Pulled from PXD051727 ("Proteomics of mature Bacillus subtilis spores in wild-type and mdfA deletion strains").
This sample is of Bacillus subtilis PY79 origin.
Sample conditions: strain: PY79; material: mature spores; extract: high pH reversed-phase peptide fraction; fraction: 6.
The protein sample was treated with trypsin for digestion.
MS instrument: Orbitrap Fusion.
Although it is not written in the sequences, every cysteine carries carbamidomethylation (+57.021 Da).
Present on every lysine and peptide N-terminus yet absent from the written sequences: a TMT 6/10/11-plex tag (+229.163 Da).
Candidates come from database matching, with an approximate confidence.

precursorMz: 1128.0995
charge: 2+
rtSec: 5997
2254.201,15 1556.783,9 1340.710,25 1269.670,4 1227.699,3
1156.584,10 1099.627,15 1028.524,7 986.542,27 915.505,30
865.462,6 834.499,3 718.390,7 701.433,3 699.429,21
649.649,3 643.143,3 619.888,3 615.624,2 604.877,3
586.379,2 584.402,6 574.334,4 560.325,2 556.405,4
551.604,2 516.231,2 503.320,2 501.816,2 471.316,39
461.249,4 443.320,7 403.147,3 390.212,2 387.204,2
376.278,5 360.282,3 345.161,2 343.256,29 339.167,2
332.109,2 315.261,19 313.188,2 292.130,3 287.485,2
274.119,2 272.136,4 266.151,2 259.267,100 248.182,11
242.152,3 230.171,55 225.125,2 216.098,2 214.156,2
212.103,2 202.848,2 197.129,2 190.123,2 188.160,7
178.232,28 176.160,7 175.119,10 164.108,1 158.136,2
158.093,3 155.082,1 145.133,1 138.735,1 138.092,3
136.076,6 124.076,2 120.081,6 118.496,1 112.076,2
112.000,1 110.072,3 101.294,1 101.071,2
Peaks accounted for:
Q immonium 101.071
F immonium 120.081
Y immonium 136.076
y1-NH3 158.093
y1 175.119
internal QI-CO 214.156
internal TN 216.098
tag ion 230.171
internal QI 242.152
y2-NH3 272.136
internal QY 292.130
internal AIQ 313.188
a1 315.261
internal DTD 332.109
b1 343.256
y3 390.212
internal DTDA 403.147
a2 443.320
y4 461.249
b2 471.316
a3 556.405
y5 574.334
b3 584.402
b4 699.429
y7 718.390
y8 865.462
b6 915.505
b7 986.542
y9 1028.524
b8 1099.627
y10 1156.584
y11 1269.670
y12 1340.710
y14 1556.783
Ranked matches:
1. LQIDTDAIQYFGSLATNR | 99%
PTMs: only the fixed ones
Monoisotopic mass: 2254.1797 Da
Precursor error: +2.1 ppm
Explained intensity: 60%
Bonds covered: 14 of 17
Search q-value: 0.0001
Source protein: Putative triphosphatase YjbK (yjbK, O31609)
Position in protein: 105-122
Organism: Bacillus subtilis